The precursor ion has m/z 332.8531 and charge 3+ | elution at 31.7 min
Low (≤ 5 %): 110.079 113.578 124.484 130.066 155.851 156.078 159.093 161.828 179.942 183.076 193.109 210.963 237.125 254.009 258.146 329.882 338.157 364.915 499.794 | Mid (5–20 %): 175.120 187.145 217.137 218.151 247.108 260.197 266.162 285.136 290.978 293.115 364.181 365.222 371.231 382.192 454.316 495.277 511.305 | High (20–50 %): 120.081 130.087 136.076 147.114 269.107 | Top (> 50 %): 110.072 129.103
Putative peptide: HMILHFAK
Certainty: 99%
Modified residues: none; Elemental formula: C47H73N13O9S; Mass error: -0.0 ppm; Source protein: 6-phosphofructo-2-kinase/fructose-2,6-bisphosphatase 3 (PFKFB3, Q16875); Species: Homo sapiens; Order not shown by the fragments: H1-M2
Ion assignments: y1 +K = 147.114, y2 +A = 218.151, y3 +F = 365.222, b2 +HM = 269.107, b3 +I = 382.192, b4 +L = 495.277, y1-H2O = 129.103, y1-NH3 = 130.087, b3-H2O = 364.181, internal HF = 285.136, internal ILHF = 511.305, immonium H = 110.072, immonium F = 120.081

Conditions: Sample organism: Homo sapiens. Proteins were proteolysed with trypsin. The technique used to fragment the peptides was HCD.